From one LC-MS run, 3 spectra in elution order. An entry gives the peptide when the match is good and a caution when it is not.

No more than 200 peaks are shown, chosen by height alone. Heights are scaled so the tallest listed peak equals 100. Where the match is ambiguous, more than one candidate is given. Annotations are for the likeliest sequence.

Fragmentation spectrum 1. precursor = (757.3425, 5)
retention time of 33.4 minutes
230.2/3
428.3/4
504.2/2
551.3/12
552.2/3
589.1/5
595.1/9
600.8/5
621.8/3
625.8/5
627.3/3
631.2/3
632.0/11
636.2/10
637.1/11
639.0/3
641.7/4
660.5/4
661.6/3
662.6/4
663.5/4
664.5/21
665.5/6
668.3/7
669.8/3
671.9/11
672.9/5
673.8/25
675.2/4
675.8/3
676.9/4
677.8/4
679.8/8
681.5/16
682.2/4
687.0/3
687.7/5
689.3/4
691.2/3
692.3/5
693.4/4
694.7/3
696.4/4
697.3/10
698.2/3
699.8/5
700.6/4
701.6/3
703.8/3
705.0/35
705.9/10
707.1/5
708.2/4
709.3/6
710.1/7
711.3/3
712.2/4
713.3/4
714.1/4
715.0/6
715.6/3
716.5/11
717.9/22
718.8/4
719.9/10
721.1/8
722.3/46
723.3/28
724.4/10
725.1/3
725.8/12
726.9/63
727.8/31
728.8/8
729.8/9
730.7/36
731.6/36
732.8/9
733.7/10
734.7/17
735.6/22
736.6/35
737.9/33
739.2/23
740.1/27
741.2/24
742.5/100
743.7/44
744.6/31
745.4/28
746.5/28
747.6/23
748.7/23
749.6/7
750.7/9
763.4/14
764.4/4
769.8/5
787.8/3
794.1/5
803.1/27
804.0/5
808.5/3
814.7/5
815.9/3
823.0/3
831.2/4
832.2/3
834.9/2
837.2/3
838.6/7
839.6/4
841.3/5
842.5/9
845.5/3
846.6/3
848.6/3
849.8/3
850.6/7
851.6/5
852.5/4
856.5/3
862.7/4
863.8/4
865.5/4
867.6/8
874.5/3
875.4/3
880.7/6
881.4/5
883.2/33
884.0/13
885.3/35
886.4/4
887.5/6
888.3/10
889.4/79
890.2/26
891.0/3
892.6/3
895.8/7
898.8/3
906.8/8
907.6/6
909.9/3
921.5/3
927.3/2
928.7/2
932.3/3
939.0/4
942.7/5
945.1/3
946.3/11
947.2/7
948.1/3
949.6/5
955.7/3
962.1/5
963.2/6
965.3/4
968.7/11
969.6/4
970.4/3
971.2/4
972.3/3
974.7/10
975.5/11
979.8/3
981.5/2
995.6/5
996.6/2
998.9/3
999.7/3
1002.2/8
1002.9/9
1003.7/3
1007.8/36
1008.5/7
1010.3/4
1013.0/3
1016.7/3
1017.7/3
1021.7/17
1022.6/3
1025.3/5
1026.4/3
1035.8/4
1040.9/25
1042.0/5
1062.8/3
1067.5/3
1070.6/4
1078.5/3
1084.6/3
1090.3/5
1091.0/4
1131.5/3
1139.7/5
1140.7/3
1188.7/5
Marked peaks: 551.3: y4 | 763.4: y6 | 671.9: y12++ | 883.2: y15++ | 230.2: b2 | 888.3: b15++ | 673.8: b17+++ | 726.9: b18+++ | 974.7: b25+++ | 1007.8: b26+++ | 552.2: y4 iso1 | 764.4: y6 iso1
Rank 1: TQSIYDDKNHRESNSN[+0.9840]QC[+57.0215]VYAAHNSVVIDEC[+57.0215]K [tentative]; else TQ[+0.9840]SIYDDKNHRESNSNQC[+57.0215]VYAAHNSVVIDEC[+57.0215]K [speculative]; else TQSIYDDKNHRESNSNQ[+0.9840]C[+57.0215]VYAAHNSVVIDEC[+57.0215]K [speculative]; else TQSIYDDKNHRESN[+0.9840]SNQC[+57.0215]VYAAHNSVVIDEC[+57.0215]K [speculative]
Localization is not certain.
Measured neutral mass: 3781.676 Da

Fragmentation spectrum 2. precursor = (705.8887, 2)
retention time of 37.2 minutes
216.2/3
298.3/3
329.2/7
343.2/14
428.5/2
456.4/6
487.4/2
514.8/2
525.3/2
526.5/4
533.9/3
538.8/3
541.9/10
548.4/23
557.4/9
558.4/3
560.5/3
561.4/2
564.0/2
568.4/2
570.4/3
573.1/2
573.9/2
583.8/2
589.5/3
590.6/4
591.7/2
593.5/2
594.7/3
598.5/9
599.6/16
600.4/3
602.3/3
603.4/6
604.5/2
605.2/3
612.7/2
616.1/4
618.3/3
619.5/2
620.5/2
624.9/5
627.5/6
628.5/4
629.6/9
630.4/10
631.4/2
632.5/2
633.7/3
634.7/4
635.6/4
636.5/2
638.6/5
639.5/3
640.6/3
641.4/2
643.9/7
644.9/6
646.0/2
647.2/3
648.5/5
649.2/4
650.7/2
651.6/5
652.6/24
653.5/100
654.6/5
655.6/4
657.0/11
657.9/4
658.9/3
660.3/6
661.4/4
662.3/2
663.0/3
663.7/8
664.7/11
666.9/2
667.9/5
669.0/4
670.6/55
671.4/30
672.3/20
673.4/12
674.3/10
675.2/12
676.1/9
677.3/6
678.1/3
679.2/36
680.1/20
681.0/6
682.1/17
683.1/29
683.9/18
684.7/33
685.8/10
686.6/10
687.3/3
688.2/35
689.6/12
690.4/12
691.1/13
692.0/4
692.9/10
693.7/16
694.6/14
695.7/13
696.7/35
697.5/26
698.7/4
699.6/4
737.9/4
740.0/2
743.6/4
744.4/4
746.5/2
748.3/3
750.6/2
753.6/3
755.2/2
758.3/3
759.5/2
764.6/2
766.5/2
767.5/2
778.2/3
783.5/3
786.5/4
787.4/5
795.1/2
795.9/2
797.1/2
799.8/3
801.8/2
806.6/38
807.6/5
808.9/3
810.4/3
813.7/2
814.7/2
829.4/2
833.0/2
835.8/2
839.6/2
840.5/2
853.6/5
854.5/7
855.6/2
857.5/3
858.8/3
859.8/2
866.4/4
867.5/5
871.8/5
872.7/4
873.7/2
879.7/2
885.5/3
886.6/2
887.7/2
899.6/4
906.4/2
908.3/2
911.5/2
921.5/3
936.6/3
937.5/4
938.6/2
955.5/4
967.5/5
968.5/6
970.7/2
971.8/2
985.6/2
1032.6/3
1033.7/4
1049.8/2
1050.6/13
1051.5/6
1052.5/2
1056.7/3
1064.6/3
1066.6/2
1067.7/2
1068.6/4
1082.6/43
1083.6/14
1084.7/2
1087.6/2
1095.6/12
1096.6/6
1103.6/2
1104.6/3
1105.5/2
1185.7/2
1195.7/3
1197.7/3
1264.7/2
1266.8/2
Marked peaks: 343.2: y3 | 456.4: y4 | 557.4: y5 | 786.5: y8 | 985.6: y10 | 1082.6: y11 | 541.9: y11++ | 1195.7: y12 | 598.5: y12++ | 216.2: b2 | 329.2: b3 | 854.5: b9 | 955.5: b10 | 1068.6: b11 | 937.5: b10-H2O | 1050.6: b11-H2O | 696.7: prec-H2O++ | 558.4: y5 iso1 | 855.6: b9 iso1 | 1083.6: y11 iso1
Rank 1: [+57.0215]-SALPAQSAATLPAR [fair]
Measured neutral mass: 1409.763 Da

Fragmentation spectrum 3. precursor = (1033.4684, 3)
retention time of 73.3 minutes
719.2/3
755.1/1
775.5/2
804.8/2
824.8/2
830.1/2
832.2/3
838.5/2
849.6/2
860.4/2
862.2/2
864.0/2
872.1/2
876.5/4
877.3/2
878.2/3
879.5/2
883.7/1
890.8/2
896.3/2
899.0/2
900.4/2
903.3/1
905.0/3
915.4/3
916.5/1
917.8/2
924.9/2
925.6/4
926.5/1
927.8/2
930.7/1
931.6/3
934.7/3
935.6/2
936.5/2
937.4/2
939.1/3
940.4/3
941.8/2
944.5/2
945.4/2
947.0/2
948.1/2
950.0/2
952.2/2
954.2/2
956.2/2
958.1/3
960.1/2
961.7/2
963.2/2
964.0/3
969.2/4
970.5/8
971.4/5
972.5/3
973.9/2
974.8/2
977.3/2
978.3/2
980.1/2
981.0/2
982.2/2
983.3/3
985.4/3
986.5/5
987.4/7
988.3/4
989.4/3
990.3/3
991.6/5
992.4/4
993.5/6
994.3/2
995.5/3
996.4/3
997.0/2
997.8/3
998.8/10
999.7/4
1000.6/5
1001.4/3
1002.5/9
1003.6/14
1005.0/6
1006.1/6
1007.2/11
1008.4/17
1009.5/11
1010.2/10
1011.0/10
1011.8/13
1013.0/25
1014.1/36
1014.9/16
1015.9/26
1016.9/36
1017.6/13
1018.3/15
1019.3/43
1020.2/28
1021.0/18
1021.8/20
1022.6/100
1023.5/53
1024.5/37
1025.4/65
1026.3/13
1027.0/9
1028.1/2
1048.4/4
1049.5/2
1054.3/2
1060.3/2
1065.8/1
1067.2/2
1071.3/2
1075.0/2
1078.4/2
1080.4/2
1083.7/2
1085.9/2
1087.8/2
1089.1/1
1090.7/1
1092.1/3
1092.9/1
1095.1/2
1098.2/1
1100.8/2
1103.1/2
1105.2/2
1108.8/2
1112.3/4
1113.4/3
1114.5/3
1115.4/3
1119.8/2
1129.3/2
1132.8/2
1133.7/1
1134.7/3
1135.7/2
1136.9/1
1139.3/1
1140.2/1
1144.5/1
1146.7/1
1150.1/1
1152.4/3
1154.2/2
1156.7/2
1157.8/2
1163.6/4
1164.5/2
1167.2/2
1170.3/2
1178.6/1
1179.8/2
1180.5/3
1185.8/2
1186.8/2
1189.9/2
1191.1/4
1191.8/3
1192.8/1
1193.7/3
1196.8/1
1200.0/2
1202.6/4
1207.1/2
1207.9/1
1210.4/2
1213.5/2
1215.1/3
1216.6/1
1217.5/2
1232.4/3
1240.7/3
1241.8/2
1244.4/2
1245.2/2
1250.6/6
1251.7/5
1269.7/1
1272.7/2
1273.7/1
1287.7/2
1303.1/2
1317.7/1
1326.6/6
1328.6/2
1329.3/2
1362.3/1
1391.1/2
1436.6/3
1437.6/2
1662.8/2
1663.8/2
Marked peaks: 1048.4: y9 | 1163.6: y10 | 1250.6: y11 | 970.5: y25+++ | 876.5: b7 | 1016.9: b17-H2O++ | 1002.5: a9 | 877.3: b7 iso1 | 1049.5: y9 iso1 | 1164.5: y10 iso1 | 1251.7: y11 iso1
Rank 1: [+43.0058]-FKEPPAYGPMC[+57.0215]DILWSDPLEDFGNEK [speculative]
Measured neutral mass: 3097.383 Da

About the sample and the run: The analysed material came from Mus musculus. Digestion was done with trypsin. Acquisition: CID on Orbitrap Fusion ETD. Fragment m/z values are accurate only to about 0.5.